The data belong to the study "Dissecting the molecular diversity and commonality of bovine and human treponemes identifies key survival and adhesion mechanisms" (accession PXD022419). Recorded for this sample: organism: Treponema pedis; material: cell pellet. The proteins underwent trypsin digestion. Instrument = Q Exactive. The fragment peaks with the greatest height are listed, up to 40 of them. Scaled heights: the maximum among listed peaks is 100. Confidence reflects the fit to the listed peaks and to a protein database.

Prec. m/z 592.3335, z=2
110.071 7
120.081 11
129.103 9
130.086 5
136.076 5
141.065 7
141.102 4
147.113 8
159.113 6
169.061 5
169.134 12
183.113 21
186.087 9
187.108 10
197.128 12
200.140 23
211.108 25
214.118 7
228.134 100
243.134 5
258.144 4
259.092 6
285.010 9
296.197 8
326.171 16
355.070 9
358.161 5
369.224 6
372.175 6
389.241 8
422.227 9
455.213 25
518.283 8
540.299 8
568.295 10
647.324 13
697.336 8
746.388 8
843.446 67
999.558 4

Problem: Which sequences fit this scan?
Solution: LNIPVEELEK 99%

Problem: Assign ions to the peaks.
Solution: b2 228.13; y7 843.45; b2-NH3 211.11; internal PVEE 455.21; a2 200.14; internal PVE 326.17; y5 647.32; internal PV 197.13; internal PV-CO 169.13; internal PVEEL 568.30; y1-H2O 129.10; y7++ 422.23; y1 147.11; y4 518.28; y3 389.24; internal PVEELE 697.34; y6 746.39; internal EE 259.09; internal EEL 372.18; internal EL 243.13; y1-NH3 130.09; internal VEE 358.16; y2-H2O 258.14

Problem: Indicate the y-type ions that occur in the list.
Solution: y1, y3, y4, y5, y6 and y7.

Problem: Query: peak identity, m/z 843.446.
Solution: That's y7 at m/z 843.446, in other words the last 7 residues (PVEELEK), charge 1+.

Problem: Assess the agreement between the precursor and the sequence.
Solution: m/z calculated: 592.3321. Resulting error: +2.4 ppm.

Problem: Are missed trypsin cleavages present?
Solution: The peptide contains none.